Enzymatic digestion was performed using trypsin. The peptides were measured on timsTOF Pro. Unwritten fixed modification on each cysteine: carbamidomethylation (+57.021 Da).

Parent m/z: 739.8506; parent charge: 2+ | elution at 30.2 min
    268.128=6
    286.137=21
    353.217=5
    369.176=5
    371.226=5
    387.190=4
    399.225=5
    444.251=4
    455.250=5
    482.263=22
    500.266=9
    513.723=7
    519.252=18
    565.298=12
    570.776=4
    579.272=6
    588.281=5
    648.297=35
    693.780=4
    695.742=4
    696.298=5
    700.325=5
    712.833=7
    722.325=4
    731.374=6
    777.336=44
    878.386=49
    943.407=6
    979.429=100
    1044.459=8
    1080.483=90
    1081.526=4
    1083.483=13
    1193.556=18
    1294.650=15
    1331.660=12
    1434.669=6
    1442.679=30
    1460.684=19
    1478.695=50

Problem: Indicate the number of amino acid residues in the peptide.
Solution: Peptide length = 14 residues.

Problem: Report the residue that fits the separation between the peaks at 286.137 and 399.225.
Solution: Here the gap is 113.088, a match for leucine or isoleucine (L/I) with its residue mass of 113.084.

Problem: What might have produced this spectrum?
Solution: EGVLTTTEEETGGR (0.99)

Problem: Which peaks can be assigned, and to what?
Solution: y5 519.252, y6 648.297, y7 777.336, y8 878.386, y9 979.429, y10 1080.483, y11 1193.556, b3 286.137, b4 399.225, b5 500.266, y11-H2O++ 588.281, y13-H2O 1331.660, b3-H2O 268.128, b5-H2O 482.263, a4 371.226, p 1478.695

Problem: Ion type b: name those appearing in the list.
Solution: b3, b4 and b5.